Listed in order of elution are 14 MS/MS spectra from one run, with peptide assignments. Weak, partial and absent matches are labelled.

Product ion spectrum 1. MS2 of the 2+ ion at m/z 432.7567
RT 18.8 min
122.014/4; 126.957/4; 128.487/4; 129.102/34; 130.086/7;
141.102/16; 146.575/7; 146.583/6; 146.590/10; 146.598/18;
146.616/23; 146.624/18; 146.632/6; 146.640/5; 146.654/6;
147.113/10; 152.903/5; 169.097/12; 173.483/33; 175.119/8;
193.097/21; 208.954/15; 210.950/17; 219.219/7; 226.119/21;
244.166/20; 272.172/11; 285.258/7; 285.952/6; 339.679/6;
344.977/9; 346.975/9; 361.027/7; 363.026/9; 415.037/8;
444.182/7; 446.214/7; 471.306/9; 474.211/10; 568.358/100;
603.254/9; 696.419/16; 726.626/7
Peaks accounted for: 141.102: a(2), 169.097: b(2), 175.119: y(1), 272.172: y(2), 471.306: y(4), 568.358: y(5), 696.419: y(6)
Plausible peptides:
1. APQPAKPR	confident, 98%
Monoisotopic mass: 863.4977 Da
Intensity explained: 30%
Protein match: Protein deacetylase HDAC6 (HDAC6, Q9UBN7)
Position in protein: 855-862
Neutral mass: 863.499 Da

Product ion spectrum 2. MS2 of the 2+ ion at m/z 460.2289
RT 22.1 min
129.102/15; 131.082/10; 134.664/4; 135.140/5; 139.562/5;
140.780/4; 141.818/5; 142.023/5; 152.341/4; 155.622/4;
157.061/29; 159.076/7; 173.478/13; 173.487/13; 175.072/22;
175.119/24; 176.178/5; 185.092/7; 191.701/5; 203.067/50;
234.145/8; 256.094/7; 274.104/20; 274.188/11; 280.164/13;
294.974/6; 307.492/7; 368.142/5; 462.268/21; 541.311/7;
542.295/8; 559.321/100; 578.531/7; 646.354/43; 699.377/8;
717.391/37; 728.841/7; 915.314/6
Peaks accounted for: 131.082: int(AS-28), 159.076: int(AS), 175.072: a(2), 175.119: y(1), 185.092: int(SP), 203.067: b(2), 256.094: b(3)-18, 274.104: b(3), 280.164: y(5)^2+, 462.268: y(4), 541.311: y(5)-18, 542.295: y(5)-17, 559.321: y(5), 646.354: y(6), 699.377: y(7)-18, 717.391: y(7)
Plausible peptides:
1. SDASPSSIR	confident, 99%
Monoisotopic mass: 918.4407 Da
Intensity explained: 69%
Protein match: DNA replication licensing factor MCM5 (MCM5, P33992)
Position in protein: 130-138
Neutral mass: 918.443 Da

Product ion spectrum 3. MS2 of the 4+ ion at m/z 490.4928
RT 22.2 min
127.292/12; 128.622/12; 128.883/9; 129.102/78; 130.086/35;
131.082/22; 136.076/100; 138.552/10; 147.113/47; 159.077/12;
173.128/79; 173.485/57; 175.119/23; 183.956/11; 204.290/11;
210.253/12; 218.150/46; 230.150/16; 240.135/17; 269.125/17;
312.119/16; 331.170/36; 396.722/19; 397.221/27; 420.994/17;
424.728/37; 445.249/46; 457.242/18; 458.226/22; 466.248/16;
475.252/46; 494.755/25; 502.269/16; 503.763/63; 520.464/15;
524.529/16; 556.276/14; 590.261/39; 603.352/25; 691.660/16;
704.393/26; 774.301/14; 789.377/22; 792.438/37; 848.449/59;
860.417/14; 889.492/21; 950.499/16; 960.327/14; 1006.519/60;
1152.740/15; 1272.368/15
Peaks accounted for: 129.102: y(1)-18, 130.086: y(1)-17, 131.082: int(GT-28), 136.076: imm. Y, 147.113: y(1), 159.077: int(GT), 218.150: y(2), 230.150: int(TK), 269.125: b(3)-64, 397.221: b(4)-64, 424.728: y(8)^2+, 457.242: y(13)^3+, 458.226: y(4)-17, 466.248: y(9)-18^2+, 475.252: y(4), 494.755: y(10)-18^2+, 503.763: y(10)^2+, 590.261: b(5), 603.352: y(5), 704.393: y(6), 848.449: y(8), 1006.519: y(10)
Plausible peptides:
1. M(+15.99)GQKEYSIGTGSTKQEAK	probable, 90%
Monoisotopic mass: 1957.9415 Da
Intensity explained: 57%
Protein match: Interferon-induced, double-stranded RNA-activated protein kinase (EIF2AK2, P19525)
Position in protein: 137-154
Neutral mass: 1957.942 Da

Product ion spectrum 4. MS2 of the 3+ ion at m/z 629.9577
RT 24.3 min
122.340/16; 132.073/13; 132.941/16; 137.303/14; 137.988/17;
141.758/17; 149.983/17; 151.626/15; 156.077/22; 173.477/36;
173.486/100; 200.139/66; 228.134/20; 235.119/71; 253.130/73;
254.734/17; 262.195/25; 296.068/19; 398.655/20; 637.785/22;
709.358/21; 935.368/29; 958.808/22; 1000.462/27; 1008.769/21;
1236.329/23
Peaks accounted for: 156.077: y(1), 200.139: a(2), 228.134: b(2), 235.119: y(2)-18, 253.130: y(2), 935.368: y(8)
Plausible peptides:
1. NIAHQNKFGEDM(+15.99)PHPH	probable, 90%
Monoisotopic mass: 1886.8482 Da
Intensity explained: 37%
Protein match: Protein deacetylase HDAC6 (HDAC6, Q9UBN7)
Position in protein: 1200-1215
Neutral mass: 1886.851 Da

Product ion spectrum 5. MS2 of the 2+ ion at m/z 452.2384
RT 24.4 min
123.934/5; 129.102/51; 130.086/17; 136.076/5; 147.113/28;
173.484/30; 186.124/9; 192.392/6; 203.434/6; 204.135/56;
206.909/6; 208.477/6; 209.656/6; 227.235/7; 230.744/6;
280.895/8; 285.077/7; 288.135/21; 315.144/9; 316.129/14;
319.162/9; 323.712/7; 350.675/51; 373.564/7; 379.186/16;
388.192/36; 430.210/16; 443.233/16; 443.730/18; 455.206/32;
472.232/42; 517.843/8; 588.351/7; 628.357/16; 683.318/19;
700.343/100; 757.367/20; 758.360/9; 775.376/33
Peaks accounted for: 129.102: y(1)-18, 130.086: y(1)-17, 147.113: y(1), 186.124: y(2)-18, 204.135: y(2), 350.675: b(6)^2+, 379.186: b(7)^2+, 388.192: y(7)^2+, 443.233: prec-18^2+, 443.730: prec-17^2+, 683.318: b(6)-17, 700.343: b(6), 757.367: b(7), 775.376: y(7)
Plausible peptides:
1. KASFEHGK	likely, 75%
Neutral mass: 902.462 Da

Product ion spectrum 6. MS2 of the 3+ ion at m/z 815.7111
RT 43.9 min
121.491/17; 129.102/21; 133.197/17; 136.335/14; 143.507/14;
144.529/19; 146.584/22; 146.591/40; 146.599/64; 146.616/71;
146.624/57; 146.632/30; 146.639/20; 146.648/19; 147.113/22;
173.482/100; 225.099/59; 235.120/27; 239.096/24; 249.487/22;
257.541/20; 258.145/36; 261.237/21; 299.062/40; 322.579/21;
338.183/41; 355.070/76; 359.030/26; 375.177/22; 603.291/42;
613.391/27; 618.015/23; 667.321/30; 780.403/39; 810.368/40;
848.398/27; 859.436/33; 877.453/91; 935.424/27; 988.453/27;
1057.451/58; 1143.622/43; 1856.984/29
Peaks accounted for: 129.102: y(1)-18, 147.113: y(1), 225.099: b(2), 258.145: y(2)-17, 338.183: b(3), 603.291: int(PHGPVD), 667.321: b(6)-18, 780.403: y(7), 848.398: b(7), 859.436: y(8)-18, 877.453: y(8), 935.424: b(8), 988.453: b(9)-18
Plausible peptides:
1. SHLM(+15.99)SLYSAC(+57.02)SSEVPHGPVDQK	probable, 90%
Monoisotopic mass: 2444.1100 Da
Intensity explained: 33%
Protein match: BAG family molecular chaperone regulator 2 (BAG2, O95816)
Position in protein: 133-154
Neutral mass: 2444.111 Da

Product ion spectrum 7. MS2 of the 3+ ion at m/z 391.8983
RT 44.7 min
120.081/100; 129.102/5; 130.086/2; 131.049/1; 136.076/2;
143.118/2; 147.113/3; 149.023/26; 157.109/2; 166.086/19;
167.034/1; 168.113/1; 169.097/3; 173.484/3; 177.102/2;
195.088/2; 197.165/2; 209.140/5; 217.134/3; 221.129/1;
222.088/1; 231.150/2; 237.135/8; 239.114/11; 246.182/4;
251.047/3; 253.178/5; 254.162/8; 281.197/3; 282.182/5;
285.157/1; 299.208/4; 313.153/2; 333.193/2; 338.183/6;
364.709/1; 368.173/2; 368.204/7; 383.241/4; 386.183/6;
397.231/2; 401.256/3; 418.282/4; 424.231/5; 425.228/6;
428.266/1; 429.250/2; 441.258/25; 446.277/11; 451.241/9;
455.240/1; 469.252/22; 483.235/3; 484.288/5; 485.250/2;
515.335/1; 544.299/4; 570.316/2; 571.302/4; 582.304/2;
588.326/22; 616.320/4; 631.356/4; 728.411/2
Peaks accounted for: 120.081: imm. F, 129.102: y(1)-18, 130.086: y(1)-17, 147.113: y(1), 168.113: b(2)-18, 169.097: b(2)-17, 246.182: y(2), 281.197: b(3)-18, 282.182: b(3)-17, 299.208: b(3), 338.183: int(THV), 364.709: y(6)^2+, 368.173: int(FTH-18), 383.241: y(3), 386.183: int(FTH), 418.282: a(4), 428.266: b(4)-18, 429.250: b(4)-17, 446.277: b(4), 483.235: int(PFTH), 484.288: y(4), 485.250: int(FTHV), 582.304: int(PFTHV), 631.356: y(5), 728.411: y(6)
Plausible peptides:
1. KGLFPFTHVK	confident, 99%
Monoisotopic mass: 1172.6706 Da
Intensity explained: 45%
Protein match: Crk-like protein (CRKL, P46109)
Position in protein: 283-292
Neutral mass: 1172.673 Da

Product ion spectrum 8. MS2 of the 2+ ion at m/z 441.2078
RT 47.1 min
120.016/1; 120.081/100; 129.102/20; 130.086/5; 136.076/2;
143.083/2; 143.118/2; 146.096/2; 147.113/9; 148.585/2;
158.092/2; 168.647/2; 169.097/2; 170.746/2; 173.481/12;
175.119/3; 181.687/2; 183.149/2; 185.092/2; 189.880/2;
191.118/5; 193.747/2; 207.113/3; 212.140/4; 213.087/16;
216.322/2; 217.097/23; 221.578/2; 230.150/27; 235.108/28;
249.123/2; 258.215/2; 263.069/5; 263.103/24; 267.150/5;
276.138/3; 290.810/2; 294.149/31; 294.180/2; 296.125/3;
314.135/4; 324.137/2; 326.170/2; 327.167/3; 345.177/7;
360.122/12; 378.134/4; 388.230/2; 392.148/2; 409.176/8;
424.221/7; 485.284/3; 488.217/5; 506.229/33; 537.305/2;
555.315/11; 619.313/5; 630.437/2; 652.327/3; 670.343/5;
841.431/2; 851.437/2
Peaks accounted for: 120.081: imm. F, 129.102: y(1)-18, 130.086: y(1)-17, 147.113: y(1), 185.092: int(PD-28), 213.087: int(PD), 230.150: y(2)-64, 235.108: a(2), 263.069: int(DM(+15.99)), 263.103: b(2), 276.138: y(2)-18, 294.149: y(2), 326.170: int(DLP), 345.177: y(3)-64, 360.122: int(PDM(+15.99)), 392.148: y(3)-17, 409.176: y(3), 488.217: y(4)-18, 506.229: y(4), 555.315: y(5)-64, 619.313: y(5), 670.343: y(6)-64
Plausible peptides:
1. FDLPDM(+15.99)K	confident, 99%
Monoisotopic mass: 880.4001 Da
Intensity explained: 74%
Protein match: Interferon-induced, double-stranded RNA-activated protein kinase (EIF2AK2, P19525)
Position in protein: 247-253
Neutral mass: 880.401 Da

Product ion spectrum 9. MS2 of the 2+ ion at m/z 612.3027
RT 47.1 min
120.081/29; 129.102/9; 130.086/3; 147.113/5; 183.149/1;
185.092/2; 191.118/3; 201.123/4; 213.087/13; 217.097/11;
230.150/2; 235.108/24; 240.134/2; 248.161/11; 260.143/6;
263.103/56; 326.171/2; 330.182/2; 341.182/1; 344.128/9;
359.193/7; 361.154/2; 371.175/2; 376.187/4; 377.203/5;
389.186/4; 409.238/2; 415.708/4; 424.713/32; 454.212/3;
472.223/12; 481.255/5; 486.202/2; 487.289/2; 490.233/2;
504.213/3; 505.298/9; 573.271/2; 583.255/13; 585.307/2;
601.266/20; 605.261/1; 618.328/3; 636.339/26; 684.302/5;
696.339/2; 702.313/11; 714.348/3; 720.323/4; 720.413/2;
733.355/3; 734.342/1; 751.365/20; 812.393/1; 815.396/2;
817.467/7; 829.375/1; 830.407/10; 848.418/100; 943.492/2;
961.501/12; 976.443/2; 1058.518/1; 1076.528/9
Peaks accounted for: 120.081: imm. F, 129.102: y(1)-18, 130.086: y(1)-17, 147.113: y(1), 185.092: int(PD-28), 213.087: int(PD), 230.150: y(2)-18, 235.108: a(2), 248.161: y(2), 260.143: int(MK), 263.103: b(2), 326.171: int(DLP), 344.128: int(PDM), 359.193: y(3)-18, 371.175: int(MKE-18), 376.187: b(3), 377.203: y(3), 389.186: int(MKE), 415.708: y(7)-18^2+, 424.713: y(7)^2+, 472.223: int(PDMK), 481.255: y(8)^2+, 487.289: y(4)-18, 490.233: int(MKET), 504.213: int(DMKE), 505.298: y(4), 601.266: int(PDMKE), 618.328: y(5)-18, 636.339: y(5), 702.313: int(PDMKET), 733.355: y(6)-18, 734.342: y(6)-17, 751.365: y(6), 830.407: y(7)-18, 848.418: y(7), 943.492: y(8)-18, 961.501: y(8), 976.443: b(8), 1058.518: y(9)-18, 1076.528: y(9)
Plausible peptides:
1. FDLPDMKETK	confident, 99%
Monoisotopic mass: 1222.5904 Da
Intensity explained: 86%
Protein match: Interferon-induced, double-stranded RNA-activated protein kinase (EIF2AK2, P19525)
Position in protein: 247-256
Neutral mass: 1222.591 Da

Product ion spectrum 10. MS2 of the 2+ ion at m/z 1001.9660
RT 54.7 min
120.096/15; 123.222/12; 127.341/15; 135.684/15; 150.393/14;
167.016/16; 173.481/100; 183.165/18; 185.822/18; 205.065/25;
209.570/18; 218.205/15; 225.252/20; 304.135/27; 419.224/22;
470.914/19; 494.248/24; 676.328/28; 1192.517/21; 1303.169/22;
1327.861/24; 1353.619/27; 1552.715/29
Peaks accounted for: 205.065: b(2), 304.135: b(3), 419.224: y(4), 676.328: y(6), 1353.619: y(13), 1552.715: y(15)
Plausible peptides:
1. M(+15.99)GVFAQADGSAYIEQGNTK	probable, 90%
Monoisotopic mass: 2001.9102 Da
Intensity explained: 29%
Protein match: Exosome complex component RRP41 (EXOSC4, Q9NPD3)
Position in protein: 29-47
Neutral mass: 2001.917 Da

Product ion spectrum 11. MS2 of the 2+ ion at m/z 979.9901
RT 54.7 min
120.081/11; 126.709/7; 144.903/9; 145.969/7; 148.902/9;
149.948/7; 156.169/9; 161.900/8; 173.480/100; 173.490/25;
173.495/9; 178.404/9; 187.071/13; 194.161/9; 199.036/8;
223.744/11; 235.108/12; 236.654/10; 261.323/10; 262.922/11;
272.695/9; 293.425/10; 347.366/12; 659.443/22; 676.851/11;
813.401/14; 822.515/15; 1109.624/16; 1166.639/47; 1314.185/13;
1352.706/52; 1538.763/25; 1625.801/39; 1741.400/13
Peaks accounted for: 120.081: imm. F, 187.071: int(GE), 235.108: b(2), 659.443: y(6), 676.851: y(13)^2+, 813.401: y(16)^2+, 822.515: y(7), 1109.624: y(10), 1166.639: y(11), 1352.706: y(13), 1538.763: y(15), 1625.801: y(16)
Plausible peptides:
1. FSVSGEGEGDATYGKLTLK	probable, 90%
Monoisotopic mass: 1957.9633 Da
Intensity explained: 47%
Protein match: Green fluorescent protein (GFP, P42212)
Position in protein: 27-45
Neutral mass: 1957.966 Da

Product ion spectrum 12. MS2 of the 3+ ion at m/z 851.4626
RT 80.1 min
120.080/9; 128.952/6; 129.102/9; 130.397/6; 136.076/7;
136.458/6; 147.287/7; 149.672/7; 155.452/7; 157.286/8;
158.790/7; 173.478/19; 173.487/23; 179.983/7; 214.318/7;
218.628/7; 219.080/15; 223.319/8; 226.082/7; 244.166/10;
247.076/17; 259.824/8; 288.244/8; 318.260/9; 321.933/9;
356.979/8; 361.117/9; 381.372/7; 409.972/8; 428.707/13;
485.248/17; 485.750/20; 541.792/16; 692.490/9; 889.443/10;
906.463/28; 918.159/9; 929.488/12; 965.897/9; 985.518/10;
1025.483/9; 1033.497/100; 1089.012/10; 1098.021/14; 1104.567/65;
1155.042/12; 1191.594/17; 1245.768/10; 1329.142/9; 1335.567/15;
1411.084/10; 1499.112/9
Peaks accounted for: 120.080: imm. F, 129.102: y(1)-18, 244.166: y(2), 428.707: b(7)^2+, 485.248: b(8)^2+, 485.750: b(8)^2+ M+1, 541.792: b(9)^2+, 985.518: y(9)
Plausible peptides:
1. FRAHETNLLIATSIVEEGVDIPK	possible, 60%
Neutral mass: 2551.366 Da

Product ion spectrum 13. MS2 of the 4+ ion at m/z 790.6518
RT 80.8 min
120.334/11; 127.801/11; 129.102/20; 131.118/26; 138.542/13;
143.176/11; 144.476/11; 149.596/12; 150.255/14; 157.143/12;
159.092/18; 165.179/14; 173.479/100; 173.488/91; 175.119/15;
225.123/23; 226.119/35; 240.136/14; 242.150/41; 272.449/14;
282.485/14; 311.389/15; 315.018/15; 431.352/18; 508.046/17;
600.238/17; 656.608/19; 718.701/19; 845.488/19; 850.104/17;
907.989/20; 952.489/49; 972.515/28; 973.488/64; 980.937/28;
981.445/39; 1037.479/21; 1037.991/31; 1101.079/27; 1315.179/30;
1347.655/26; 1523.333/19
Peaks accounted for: 129.102: y(1)-18, 159.092: imm. W, 225.123: b(2)-17, 242.150: b(2), 845.488: y(7), 907.989: y(16)^2+, 972.515: y(17)^2+, 973.488: y(25)^3+, 980.937: b(17)^2+, 981.445: b(17)^2+ M+1, 1037.479: b(18)^2+, 1101.079: y(19)^2+
Plausible peptides:
1. IQPQMDM(+15.99)VEKESGDREALQLWSALQLK	possible, 45%
2. IQPQM(+15.99)DMVEKESGDREALQLWSALQLK	possible, 45%
The doubt is over which residue is modified.
Protein match: Ketosamine-3-kinase (FN3KRP, Q9HA64)
Position in protein: 173-199
Neutral mass: 3158.578 Da

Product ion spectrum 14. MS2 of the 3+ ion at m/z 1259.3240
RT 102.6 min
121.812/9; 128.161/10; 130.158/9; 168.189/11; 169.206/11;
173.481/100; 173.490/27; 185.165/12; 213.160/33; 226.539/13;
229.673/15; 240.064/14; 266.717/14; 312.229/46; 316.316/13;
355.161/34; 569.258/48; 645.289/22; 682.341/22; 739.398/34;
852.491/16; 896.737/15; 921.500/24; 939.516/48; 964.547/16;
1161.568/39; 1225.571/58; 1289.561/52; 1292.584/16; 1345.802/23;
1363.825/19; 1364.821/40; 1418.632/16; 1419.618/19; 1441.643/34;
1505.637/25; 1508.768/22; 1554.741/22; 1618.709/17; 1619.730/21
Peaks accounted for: 185.165: a(2), 213.160: b(2), 312.229: b(3), 355.161: int(PEQ), 569.258: int(PEQVD), 645.289: y(10)^2+, 682.341: int(PEQVDI), 1225.571: y(10)-64, 1289.561: y(10), 1345.802: b(13)-18, 1363.825: b(13), 1418.632: y(11), 1441.643: y(12)-64, 1505.637: y(12), 1618.709: y(13)
Plausible peptides:
1. IVVIPGKVEEVSLPEQVDIIISEPM(+15.99)GYM(+15.99)LFNER	possible, 60%
Neutral mass: 3774.950 Da

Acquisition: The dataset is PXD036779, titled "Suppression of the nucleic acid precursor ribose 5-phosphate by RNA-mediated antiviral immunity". The sample was taken from Homo sapiens. The study asks how the antiviral kinase PKR changes host glucose metabolism, and proposes that it phosphorylates and inhibits ribose 5-phosphate isomerase A (RPIA). In this proteomics part, split-Venus-tagged RPIA was co-expressed in PKR-suppressed HEK293 cells with either wild-type PKR or kinase-dead PKR (K296R). Complexes were captured by GFP-Trap to map phosphorylated residues. Sample conditions: strain: HEK293 (PKR suppressed); material: cells; time: 48 h after transfection; extract: GFP-Trap pull-down, tryptic digest. Peptides were generated by digestion with trypsin. Measurements were performed with Orbitrap Fusion as the instrument.